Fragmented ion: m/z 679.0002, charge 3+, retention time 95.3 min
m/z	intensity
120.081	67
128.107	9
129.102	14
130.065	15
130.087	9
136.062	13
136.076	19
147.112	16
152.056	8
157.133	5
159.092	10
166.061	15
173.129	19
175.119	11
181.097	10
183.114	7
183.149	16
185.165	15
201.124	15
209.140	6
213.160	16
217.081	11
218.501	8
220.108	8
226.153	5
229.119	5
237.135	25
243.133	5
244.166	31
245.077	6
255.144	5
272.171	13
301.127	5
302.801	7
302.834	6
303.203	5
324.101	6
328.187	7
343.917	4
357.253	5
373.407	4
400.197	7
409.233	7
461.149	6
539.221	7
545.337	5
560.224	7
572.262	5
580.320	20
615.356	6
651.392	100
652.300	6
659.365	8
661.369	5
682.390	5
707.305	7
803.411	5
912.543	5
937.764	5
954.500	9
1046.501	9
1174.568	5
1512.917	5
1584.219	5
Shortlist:
#1 VHYC[+57.0215]FFNLGGSAHEIGVK: almost certain, 99%
PTMs: carbamidomethylation on C4
Chemical formula: C93H135N25O25S
Intensity explained: 27%
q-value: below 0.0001
Observed mass: 2033.979 Da
Ion assignments: 120.081 [imm F], 129.102 [y1-H2O], 130.087 [y1-NH3], 136.076 [imm Y], 147.112 [y1], 209.140 [a2], 237.135 [b2], 303.203 [y3], 400.197 [b3], 545.337 [y5], 560.224 [b4], 682.390 [y6], 707.305 [b5], 954.500 [y10]

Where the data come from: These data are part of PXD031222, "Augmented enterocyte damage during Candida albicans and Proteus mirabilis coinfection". The study covers Candida albicans and Proteus mirabilis HI4320. Sample conditions: strain: HI4320; medium: KBM cell culture medium; treatment: none (unconditioned medium); time: 5 h. Proteins were cut into peptides with trypsin. The spectra were recorded on Q Exactive HF.